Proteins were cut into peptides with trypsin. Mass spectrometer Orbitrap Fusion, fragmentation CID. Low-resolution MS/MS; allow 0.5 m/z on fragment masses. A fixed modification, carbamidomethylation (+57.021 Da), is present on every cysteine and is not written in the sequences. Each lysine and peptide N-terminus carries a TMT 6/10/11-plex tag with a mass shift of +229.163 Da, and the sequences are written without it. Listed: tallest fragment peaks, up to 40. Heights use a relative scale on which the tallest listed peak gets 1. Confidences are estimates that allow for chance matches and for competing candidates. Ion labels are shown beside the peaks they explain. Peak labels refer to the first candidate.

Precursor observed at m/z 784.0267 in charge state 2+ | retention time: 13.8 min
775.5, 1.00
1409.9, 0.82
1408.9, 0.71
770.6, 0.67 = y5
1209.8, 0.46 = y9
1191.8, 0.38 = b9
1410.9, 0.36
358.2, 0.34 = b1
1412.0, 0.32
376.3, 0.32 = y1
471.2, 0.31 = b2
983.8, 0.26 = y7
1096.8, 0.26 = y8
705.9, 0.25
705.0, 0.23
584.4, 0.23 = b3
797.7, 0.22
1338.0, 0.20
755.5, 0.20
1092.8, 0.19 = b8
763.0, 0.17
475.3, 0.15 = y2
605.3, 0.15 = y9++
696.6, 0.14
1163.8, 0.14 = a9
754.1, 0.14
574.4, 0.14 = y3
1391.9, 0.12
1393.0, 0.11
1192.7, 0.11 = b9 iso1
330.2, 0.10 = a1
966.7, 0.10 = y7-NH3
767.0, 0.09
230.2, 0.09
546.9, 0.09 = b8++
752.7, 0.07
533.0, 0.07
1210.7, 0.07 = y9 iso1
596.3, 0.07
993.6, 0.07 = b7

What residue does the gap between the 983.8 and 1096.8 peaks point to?
Between the peaks lies a gap of 113.0, matching leucine or isoleucine (L/I), for which the residue mass is 113.1.

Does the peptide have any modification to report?
The answer is no.

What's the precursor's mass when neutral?
1566.039 Da, the result of (m/z minus 1.00728) times 2.

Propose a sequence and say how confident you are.
1. QIIGRPVVVK: very strong

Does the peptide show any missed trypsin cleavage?
None.

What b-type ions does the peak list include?
b1, b2, b3, b7, b8 and b9.

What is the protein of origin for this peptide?
U6 snRNA-associated Sm-like protein LSm6 (LSM6, P62312), residues 14 to 23.

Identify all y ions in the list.
y1, y2, y3, y5, y7, y8 and y9.